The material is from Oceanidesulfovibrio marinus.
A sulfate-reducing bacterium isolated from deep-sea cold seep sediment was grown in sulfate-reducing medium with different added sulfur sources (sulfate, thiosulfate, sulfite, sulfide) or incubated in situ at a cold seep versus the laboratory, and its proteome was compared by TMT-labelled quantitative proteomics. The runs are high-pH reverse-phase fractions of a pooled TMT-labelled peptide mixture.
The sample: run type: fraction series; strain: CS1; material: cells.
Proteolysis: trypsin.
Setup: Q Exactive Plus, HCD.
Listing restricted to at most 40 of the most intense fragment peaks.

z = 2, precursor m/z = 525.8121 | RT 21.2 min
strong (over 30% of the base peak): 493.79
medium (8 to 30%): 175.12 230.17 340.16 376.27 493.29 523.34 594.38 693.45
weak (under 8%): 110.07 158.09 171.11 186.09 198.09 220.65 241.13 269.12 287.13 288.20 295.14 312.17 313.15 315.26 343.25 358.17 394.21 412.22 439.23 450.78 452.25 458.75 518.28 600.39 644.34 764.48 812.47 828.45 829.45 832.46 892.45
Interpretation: AGGTAVAFK(tmt) (0.99)
Modifications: a TMT 6/10/11-plex tag on K9; Molecular formula: C45[13C]4H80N11[15N]O13; Calculated monoisotopic mass: 1049.6072 Da; Share of listed intensity explained: 36%; Bonds covered: 6 of 8; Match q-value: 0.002; Observed mass: 1049.610 Da; Residues the ladder does not order: A1-G3
Fragment assignments:
m/z 158.09: a3
m/z 186.09: b3
m/z 230.17: intact tag
m/z 269.12: b4-H2O
m/z 287.13: b4
m/z 340.16: b5-H2O
m/z 358.17: b5
m/z 376.27: y1
m/z 439.23: b6-H2O
m/z 523.34: y2
m/z 594.38: y3
m/z 693.45: y4
m/z 764.48: y5